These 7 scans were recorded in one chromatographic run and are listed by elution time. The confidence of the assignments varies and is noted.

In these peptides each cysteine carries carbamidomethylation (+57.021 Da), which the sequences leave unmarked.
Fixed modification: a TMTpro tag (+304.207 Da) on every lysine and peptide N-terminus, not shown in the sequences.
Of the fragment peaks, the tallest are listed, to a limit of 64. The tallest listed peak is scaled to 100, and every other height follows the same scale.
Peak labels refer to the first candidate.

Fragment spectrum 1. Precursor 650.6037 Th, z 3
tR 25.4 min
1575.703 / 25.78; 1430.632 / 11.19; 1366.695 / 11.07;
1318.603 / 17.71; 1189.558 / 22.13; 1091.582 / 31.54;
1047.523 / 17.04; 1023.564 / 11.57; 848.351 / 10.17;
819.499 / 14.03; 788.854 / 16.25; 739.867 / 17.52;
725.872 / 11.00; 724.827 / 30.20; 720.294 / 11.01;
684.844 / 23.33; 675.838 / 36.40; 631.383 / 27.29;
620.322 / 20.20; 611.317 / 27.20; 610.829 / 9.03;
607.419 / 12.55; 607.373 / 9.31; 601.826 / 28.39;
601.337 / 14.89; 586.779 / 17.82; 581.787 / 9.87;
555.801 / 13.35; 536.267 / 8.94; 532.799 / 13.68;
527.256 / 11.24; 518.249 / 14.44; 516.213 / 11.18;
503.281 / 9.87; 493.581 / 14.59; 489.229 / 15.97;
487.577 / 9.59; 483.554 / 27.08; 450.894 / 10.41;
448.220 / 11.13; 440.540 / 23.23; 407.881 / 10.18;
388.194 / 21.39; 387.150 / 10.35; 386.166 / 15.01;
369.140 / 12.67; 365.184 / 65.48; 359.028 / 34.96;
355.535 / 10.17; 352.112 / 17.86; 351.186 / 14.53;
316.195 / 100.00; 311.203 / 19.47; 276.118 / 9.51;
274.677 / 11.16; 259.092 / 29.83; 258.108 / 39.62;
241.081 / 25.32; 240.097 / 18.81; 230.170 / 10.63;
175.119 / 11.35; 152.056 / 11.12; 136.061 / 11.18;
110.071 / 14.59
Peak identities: y2 +QE 276.118, b2++ +SR 274.677, b3++ +T[Phospho] 365.184, y2-H2O 258.108, y2-NH3 259.092, y3-H2O 386.166, y3-NH3 387.150, b3-H3PO4 631.383, b3-H3PO4++ 316.195, b5-H3PO4++ 448.220, b7-H3PO4++ 527.256, b10-H3PO4++ 724.827, b11-H3PO4++ 788.854, imm(H) 110.071
Best match: SRT[Phospho]PS[Phospho]ASHEEQQE
Assignment confidence: 0.85
Other possibilities: SRT[Phospho]PSAS[Phospho]HEEQQE, 0.10
Positional isomers that this scan does not fully resolve.

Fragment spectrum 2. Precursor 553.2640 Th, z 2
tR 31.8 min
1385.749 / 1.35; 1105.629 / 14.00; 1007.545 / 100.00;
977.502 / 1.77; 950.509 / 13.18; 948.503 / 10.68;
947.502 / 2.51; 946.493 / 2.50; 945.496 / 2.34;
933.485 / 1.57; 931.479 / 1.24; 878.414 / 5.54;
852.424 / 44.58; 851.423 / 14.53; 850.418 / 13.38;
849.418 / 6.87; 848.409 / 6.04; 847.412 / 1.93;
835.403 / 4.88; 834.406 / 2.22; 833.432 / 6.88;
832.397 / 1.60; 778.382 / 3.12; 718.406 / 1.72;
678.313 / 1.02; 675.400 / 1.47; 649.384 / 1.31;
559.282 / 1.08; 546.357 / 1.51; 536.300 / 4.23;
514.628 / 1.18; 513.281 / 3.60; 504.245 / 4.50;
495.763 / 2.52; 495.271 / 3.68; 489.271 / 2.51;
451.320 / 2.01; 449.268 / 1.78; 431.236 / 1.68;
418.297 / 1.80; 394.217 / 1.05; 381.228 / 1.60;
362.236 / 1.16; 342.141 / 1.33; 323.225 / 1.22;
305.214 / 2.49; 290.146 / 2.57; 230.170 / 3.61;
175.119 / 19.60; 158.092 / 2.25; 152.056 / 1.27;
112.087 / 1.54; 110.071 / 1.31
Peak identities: y1 +R 175.119, y2 +D 290.146, b1 +G 362.236, b2 +S 449.268, b3 +S 536.300, b4 +L 649.384, y1-NH3 158.092, y5-H3PO4 559.282, b5-H3PO4 718.406, b6-H3PO4 833.432, imm(R-NH3) 112.087, intact tag 305.214
Best match: GSSLS[Phospho]DR
Assignment confidence: 0.90
Other possibilities: -

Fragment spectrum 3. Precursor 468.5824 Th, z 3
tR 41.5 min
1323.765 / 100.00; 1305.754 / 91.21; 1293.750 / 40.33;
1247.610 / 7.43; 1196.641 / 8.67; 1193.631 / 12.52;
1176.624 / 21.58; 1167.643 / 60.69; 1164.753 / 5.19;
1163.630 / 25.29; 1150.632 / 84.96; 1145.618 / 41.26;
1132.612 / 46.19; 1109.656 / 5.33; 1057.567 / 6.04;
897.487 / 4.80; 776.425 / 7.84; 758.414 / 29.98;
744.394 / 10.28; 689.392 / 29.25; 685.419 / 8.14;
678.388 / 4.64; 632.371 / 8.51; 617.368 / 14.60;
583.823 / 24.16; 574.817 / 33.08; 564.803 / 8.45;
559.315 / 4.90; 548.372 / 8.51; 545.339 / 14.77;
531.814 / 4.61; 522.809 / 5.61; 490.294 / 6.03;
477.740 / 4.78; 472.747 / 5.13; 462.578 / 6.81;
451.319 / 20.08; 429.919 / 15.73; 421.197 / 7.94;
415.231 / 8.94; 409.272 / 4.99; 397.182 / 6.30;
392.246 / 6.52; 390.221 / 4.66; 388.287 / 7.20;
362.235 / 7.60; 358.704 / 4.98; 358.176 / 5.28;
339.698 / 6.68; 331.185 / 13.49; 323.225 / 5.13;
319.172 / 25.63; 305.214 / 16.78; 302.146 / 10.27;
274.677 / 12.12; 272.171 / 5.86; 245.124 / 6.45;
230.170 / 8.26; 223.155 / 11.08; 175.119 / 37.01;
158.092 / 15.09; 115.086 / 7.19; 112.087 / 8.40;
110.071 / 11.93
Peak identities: y1 +R 175.119, y3 +GS 319.172, y5 +II 545.339, y6 +S 632.371, y7 +G 689.392, b1 +S 392.246, b2++ +R 274.677, b3++ +S[Phospho] 358.176, y1-NH3 158.092, y2-NH3 245.124, y3-NH3 302.146, y4-NH3 415.231, y8-H3PO4 758.414, b3-H3PO4 617.368, b5-H2O++ 421.197, b6-H2O++ 477.740, b8-H3PO4++ 522.809, precursor-H2O+++ 462.578, imm(R-NH3) 112.087, intact tag 305.214
Best match: SRS[Phospho]GSIIGSR
Assignment confidence: 0.98
Other possibilities: -

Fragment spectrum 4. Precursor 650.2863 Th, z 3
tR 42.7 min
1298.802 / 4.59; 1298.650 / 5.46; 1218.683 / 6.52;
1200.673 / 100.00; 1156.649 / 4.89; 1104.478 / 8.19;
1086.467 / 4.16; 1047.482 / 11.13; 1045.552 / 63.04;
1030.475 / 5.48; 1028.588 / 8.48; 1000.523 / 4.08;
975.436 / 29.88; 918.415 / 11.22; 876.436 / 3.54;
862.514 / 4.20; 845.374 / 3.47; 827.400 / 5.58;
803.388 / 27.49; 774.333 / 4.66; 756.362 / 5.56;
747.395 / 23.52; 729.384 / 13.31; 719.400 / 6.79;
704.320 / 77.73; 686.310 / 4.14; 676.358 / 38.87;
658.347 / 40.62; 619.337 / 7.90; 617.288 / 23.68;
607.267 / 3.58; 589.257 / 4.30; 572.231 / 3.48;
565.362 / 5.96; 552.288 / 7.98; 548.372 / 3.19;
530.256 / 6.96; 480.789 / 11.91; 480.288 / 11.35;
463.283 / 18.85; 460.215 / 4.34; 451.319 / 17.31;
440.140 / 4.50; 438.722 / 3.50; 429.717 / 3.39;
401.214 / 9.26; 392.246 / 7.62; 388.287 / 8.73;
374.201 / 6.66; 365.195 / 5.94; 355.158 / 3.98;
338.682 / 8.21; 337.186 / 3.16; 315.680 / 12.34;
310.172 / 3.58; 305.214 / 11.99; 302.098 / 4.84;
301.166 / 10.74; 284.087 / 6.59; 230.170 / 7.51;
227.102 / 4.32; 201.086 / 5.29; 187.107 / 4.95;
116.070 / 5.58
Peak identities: y1 +P 116.070, y3 +RE 401.214, y4 +E 530.256, y5 +S 617.288, y6 +S 704.320, y7 +V 803.388, y8 +D 918.415, y9 +G 975.436, y10 +E 1104.478, b1 +S 392.246, b2 +A 463.283, b5 +S[Phospho]SG 774.333, b6 +A 845.374, y2-H2O 227.102, y6-H2O 686.310, y10-H2O 1086.467, b4-H3PO4 619.337, b5-H3PO4 676.358, b6-H3PO4 747.395, b7-H3PO4 876.436, int VS 187.107, int AE 201.086, int EGD-H2O 284.087, int EGD 302.098, int SSER 460.215, intact tag 305.214
Best match: SAS[Phospho]SGAEGDVSSEREP
Assignment confidence: 0.70
Other possibilities: SASS[Phospho]GAEGDVSSEREP, 0.30
Positional isomers that this scan does not fully resolve.

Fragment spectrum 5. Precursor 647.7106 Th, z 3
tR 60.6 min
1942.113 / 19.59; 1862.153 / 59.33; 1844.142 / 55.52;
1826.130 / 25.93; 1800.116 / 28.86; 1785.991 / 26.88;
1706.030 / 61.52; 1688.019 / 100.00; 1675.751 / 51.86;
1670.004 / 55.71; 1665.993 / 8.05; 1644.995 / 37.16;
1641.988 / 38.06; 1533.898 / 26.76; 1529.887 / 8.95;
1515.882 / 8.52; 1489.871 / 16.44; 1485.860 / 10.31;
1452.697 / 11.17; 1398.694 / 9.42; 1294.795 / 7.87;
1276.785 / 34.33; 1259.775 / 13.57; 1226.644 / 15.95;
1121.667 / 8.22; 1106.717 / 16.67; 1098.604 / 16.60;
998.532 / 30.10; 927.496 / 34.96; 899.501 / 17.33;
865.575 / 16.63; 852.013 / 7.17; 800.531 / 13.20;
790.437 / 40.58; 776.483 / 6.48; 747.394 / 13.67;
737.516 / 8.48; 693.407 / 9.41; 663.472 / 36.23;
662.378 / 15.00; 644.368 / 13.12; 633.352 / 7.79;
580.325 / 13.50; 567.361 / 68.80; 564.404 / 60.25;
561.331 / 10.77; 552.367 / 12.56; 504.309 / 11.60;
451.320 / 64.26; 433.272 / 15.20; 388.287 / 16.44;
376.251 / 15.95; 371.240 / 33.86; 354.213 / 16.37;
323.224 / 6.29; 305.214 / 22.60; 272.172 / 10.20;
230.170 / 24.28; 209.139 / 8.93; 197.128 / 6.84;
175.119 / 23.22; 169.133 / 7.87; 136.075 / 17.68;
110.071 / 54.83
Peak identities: y1 +R 175.119, y3 +PV 371.240, y5 +PV 567.361, b1 +K 737.516, b2 +Q 865.575, b4 +IQ 1106.717, y3-NH3 354.213, b6-H3PO4 1276.785, intact tag 305.214
Best match: KQIQTS[Phospho]PVPVR
Assignment confidence: 0.50
Other possibilities: KQIQT[Phospho]SPVPVR, 0.40
Positional isomers that this scan does not fully resolve.
Likely interfering peptide: QQTQHAVEGDCDIHVLK (4+), giving y1 451.320, b2 561.331, y2 564.404, b3 662.378, y3 663.472, b4 790.437, y4 800.531, b5 927.496, b6 998.532, b8 1226.644, b10 1398.694

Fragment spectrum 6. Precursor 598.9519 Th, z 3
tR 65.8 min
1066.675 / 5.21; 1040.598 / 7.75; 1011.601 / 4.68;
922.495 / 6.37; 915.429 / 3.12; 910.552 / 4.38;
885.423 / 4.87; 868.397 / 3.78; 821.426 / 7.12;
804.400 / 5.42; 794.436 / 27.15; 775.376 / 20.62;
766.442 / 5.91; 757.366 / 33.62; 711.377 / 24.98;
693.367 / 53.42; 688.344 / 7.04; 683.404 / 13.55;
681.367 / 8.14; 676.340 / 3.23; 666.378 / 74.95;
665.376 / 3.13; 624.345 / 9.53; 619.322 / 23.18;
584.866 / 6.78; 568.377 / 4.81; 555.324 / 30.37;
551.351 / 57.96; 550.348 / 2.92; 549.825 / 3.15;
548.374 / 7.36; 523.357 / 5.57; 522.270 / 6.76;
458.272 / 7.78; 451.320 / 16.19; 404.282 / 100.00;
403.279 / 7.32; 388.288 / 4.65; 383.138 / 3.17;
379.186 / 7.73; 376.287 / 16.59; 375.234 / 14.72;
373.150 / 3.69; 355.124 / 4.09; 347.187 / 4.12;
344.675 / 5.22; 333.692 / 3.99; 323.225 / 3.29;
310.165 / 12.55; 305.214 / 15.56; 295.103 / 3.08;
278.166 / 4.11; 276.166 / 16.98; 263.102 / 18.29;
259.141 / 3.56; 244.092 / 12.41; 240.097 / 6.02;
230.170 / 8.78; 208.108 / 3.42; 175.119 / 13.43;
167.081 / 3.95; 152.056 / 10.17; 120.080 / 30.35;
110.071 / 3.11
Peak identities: y1 +R 175.119, y2 +T 276.166, y3 +V 375.234, y4 +M[Oxidation] 522.270, y5 +P 619.322, y5++ 310.165, b1 +V 404.282, b2 +F 551.351, b3 +D 666.378, b4 +Q 794.436, b5 +Q 922.495, y2-NH3 259.141, y4-CH4SO 458.272, y5-CH4SO 555.324, y5-CH4SO++ 278.166, y6-H3PO4 688.344, y6-H3PO4++ 344.675, y7-H3PO4 775.376, a1 376.287, a2 523.357, a4 766.442, int DQ 244.092, int FD 263.102, imm(F) 120.080, intact tag 305.214
Best match: VFDQQSS[Phospho]PM[Oxidation]VTR
Assignment confidence: 0.98
Other possibilities: -

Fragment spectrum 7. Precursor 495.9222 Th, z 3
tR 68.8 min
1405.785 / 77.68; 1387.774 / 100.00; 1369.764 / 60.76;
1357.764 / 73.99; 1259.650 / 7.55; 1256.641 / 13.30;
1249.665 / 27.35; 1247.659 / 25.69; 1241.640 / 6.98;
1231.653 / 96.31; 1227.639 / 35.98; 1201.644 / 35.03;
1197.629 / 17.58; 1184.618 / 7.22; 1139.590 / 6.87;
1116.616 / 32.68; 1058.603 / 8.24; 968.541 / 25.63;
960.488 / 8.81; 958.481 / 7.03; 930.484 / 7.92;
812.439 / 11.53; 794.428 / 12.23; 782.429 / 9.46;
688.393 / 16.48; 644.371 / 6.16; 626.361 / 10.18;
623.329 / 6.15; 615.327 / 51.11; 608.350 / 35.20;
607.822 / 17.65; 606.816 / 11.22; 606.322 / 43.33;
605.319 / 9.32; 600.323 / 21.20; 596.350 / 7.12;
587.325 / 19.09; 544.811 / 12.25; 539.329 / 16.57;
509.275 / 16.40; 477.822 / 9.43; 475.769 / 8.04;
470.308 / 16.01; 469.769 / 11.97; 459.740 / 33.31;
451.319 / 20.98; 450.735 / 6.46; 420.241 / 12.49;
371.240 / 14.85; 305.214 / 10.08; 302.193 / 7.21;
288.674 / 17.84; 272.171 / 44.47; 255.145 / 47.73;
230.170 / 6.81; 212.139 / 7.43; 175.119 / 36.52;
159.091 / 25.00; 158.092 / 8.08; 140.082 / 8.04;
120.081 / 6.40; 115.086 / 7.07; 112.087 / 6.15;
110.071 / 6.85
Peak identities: y1 +R 175.119, y2 +P 272.171, y3 +V 371.240, y4 +V 470.308, b1 +D 420.241, b2++ +R 288.674, y1-NH3 158.092, y2-NH3 255.145, y5-H3PO4 539.329, y6-H3PO4 626.361, y7-H3PO4 812.439, y8-H3PO4 968.541, b5-H3PO4++ 459.740, b6-H3PO4++ 509.275, b7-H3PO4 1116.616, imm(R-NH3) 112.087, imm(W) 159.091, intact tag 305.214
Best match: DRWSS[Phospho]VVPR
Assignment confidence: 0.95
Other possibilities: -

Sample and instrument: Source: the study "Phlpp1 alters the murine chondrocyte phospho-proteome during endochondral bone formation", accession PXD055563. The sample material stems from Mus musculus. Sample details: material: chondrocytes; extract: phosphopeptide enriched (Fe-NTA); fraction: 08. The digest was prepared with trypsin. Instrument used: Orbitrap Fusion Lumos.